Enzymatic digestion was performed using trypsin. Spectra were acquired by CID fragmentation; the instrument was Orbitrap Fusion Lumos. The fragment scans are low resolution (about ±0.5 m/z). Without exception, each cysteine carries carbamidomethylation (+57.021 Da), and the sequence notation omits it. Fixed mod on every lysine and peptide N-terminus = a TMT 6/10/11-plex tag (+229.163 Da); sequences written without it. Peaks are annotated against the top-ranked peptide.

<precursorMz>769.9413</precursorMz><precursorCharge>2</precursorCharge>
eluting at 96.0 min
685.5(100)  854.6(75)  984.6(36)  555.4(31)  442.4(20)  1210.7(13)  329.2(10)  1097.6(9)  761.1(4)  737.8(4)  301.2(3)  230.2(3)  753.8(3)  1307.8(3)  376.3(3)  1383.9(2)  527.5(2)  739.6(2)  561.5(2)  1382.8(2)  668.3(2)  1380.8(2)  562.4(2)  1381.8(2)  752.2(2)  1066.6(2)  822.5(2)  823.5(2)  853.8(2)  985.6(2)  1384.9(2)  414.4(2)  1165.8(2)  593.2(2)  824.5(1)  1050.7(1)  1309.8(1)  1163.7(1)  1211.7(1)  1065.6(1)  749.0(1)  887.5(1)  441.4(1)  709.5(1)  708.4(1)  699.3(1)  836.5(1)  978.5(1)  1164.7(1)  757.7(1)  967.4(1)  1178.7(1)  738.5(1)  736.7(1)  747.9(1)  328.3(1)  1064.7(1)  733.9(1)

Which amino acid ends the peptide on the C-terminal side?
R = arginine.

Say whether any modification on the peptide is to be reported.
No, there is none to report.

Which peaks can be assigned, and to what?
- 685.5: y6
- 984.6: y9 +PSD
- 1097.6: y10 +L
- 1210.7: y11 +L
- 329.2: b1 +V
- 442.4: b2 +L
- 555.4: b3 +L
- 739.6: b5 +PS
- 854.6: b6 +D
- 1307.8: b10
- 301.2: a1
- 527.5: a3
- 761.1: precursor-H2O 2+
- 985.6: y9 isotope
- 1211.7: y11 isotope

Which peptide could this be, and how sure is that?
{"VLLPSDPVQEGR": 0.99}

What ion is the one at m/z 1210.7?
You are looking at y11 at m/z 1210.7, which corresponds to the last 11 residues (LLPSDPVQEGR), charge 1+.

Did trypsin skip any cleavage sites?
There are none.

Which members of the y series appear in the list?
y6, y9, y10 and y11.